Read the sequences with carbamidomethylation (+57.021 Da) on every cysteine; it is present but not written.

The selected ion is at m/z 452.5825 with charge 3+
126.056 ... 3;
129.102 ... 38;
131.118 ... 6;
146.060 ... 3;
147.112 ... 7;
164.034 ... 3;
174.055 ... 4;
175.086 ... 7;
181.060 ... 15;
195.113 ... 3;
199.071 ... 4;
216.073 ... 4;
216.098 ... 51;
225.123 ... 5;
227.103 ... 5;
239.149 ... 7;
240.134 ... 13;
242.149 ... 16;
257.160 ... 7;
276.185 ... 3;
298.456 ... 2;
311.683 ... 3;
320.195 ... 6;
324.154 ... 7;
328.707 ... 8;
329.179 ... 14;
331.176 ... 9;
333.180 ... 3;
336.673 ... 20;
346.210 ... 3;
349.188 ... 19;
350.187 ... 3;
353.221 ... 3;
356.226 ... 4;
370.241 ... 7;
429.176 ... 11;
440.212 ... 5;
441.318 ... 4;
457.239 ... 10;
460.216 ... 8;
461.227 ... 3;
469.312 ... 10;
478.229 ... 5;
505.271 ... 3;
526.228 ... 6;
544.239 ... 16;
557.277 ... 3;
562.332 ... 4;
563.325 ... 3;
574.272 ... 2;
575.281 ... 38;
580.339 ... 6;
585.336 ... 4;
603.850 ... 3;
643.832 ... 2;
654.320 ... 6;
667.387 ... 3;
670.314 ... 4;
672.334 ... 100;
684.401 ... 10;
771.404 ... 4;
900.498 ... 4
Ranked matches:
1. SQLQKVPPEW[+15.9949]K: 0.90
Calculated monoisotopic mass: 1354.7245 Da
Cleavages seen: 9 of 10
Species: Homo sapiens
Fragment ions: 129.102 y1-H2O, 147.112 y1, 195.113 internal PP, 199.071 b2-NH3, 216.098 b2, 227.103 internal PE, 242.149 internal QL, 257.160 internal QK, 324.154 internal PPE, 329.179 b3, 331.176 y2-H2O, 336.673 y5²⁺, 349.188 y2, 356.226 internal QKV, 429.176 internal PEW[+15.9949], 440.212 b4-NH3, 457.239 b4, 460.216 y3-H2O, 469.312 internal LQKV, 478.229 y3, 505.271 y8-H2O²⁺, 526.228 internal PPEW[+15.9949], 557.277 y4-H2O, 575.281 y4, 585.336 b5, 654.320 y5-H2O, 672.334 y5, 684.401 b6, 771.404 y6

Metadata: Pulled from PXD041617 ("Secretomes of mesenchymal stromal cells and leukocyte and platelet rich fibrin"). Sample from Homo sapiens. The study compares the secreted proteome of human bone marrow mesenchymal stromal cells with that of leukocyte- and platelet-rich fibrin, an established growth-factor therapy, in the context of wound healing and regeneration. Conditioned media from three donors per group were analysed by label-free quantitative proteomics, with an additional pooled sample per group. Experimental condition: material: L-PRF conditioned medium; extract: conditioned medium, 3 kDa ultrafiltration. Digestion protease: trypsin. The fragmentation method was HCD, and the measurements were made on LTQ Orbitrap Elite.